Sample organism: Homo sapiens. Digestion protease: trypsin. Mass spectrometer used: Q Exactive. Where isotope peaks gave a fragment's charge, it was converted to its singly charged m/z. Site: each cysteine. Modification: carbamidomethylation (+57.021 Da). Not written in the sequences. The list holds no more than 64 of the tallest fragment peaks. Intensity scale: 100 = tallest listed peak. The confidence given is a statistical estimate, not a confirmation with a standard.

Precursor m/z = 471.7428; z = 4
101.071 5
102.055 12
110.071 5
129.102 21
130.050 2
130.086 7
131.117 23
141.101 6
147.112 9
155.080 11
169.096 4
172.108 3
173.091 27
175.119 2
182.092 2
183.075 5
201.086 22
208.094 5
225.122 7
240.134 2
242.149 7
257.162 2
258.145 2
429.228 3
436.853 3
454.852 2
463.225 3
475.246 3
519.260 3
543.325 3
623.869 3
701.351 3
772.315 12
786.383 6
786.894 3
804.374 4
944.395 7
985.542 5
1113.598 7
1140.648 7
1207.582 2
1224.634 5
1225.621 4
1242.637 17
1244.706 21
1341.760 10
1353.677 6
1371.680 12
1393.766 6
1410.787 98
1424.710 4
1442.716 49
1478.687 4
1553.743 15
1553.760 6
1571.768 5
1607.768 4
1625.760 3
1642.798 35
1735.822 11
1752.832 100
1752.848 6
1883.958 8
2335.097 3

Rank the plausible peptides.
{"LQAEAEEQKRPAEEQK": 0.99}

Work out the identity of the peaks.
101.071: Imm-Q
102.055: Imm-E
129.102: y1-H2O
130.086: y1-NH3
147.112: y1
225.122: b2-NH3
242.149: b2
257.162: y2-H2O
258.145: y2-NH3
429.228: y7++
701.351: y6
786.383: y13++
985.542: y8
1113.598: y9
1224.634: y10-H2O
1225.621: y10-NH3
1242.637: y10
1353.677: y11-H2O
1371.680: y11
1424.710: y12-H2O
1442.716: y12
1553.760: y13-H2O
1571.768: y13
1625.760: y14-NH3
1642.798: y14
1752.848: y15-H2O

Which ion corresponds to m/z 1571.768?
m/z 1571.768 = y13; the last 13 residues (EAEEQKRPAEEQK), charge 1+.

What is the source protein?
LIM domain only protein 7 (LMO7, Q8WWI1), residues 1363 to 1378.

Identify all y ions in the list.
y1, y6, y7, y8, y9, y10, y11, y12, y13 and y14.